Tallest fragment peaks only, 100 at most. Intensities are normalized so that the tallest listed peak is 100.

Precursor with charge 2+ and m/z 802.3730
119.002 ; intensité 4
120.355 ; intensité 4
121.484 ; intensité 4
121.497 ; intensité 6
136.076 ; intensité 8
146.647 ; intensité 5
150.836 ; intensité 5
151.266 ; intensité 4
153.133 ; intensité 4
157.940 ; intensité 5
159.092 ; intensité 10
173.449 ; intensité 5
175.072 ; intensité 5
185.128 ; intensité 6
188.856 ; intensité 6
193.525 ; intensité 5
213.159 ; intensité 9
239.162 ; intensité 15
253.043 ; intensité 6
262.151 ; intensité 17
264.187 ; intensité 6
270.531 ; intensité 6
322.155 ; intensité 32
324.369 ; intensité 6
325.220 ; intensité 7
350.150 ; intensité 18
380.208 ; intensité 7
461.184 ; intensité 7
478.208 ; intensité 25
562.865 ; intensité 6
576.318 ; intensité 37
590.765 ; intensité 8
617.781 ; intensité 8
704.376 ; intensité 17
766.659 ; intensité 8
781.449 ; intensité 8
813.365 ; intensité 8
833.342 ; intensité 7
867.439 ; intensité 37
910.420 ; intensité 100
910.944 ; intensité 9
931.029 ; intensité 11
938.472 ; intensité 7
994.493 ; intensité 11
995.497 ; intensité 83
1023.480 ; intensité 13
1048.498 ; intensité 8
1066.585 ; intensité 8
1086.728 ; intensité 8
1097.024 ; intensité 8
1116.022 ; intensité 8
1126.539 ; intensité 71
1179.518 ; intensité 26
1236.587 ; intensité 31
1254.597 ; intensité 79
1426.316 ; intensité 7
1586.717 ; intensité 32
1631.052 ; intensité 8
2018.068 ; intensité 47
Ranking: {"WYQMGAYQPFFR[+10.0083]": 0.99}
Modified residues: a heavy SILAC label on R12 | Bonds covered: 8 of 11 | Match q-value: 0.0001 | Organism: Homo sapiens
Peak identities: 185.128 is y1+ +R[+10.0083]; 576.318 is y4+ +PFF; 704.376 is y5+ +Q; 867.439 is y6+ +Y; 938.472 is y7+ +A; 995.497 is y8+ +G; 1126.539 is y9+ +M; 1254.597 is y10+ +Q; 350.150 is b2+ +WY; 478.208 is b3+ +Q; 461.184 is b3-NH3+; 322.155 is a2+; 136.076 is Imm-Y; 159.092 is Imm-W

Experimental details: This one is from Homo sapiens. Conditions of this sample: strain: Jurkat T cells with heavy-labelled Raji B cells; material: PD-1-OST affinity-purified complexes from cell lysate; extract: Strep-Tactin affinity purification. The proteins were cleaved with trypsin. Tandem mass spectra were obtained on Orbitrap Fusion Lumos. Processing: isotope clusters collapsed and converted to charge 1; other peaks left as measured.